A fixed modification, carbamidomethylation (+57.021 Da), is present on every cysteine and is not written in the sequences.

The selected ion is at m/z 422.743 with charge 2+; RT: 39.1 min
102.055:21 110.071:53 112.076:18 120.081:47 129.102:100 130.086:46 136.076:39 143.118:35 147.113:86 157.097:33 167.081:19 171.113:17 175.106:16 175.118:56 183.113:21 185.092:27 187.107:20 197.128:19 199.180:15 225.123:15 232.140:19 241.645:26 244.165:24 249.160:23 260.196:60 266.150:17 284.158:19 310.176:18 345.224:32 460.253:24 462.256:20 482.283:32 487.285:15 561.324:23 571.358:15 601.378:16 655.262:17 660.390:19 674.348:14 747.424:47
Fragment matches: 147.113: y1 +K | 260.196: y2 +L | 462.256: y4 +SD | 561.324: y5 +V | 660.390: y6 +V | 747.424: y7 +S | 185.092: b2 +PS | 284.158: b3 +V | 129.102: y1-H2O | 130.086: y1-NH3 | 167.081: b2-H2O | 266.150: b3-H2O | 157.097: a2
Possible sequences: {"PSVVSDLK": 0.99}
Modified residues: none
Formula: C37H65N9O13
Monoisotopic mass: 843.4702 Da
Cleavages seen: 6 of 7
Species: Homo sapiens

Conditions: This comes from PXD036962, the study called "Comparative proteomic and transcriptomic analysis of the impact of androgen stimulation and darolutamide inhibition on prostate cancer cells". Organism: Homo sapiens. Experimental condition: strain: VCaP; material: prostate cancer cell line. Proteins were digested with trypsin. MS/MS on Q Exactive Plus, fragmentation by HCD.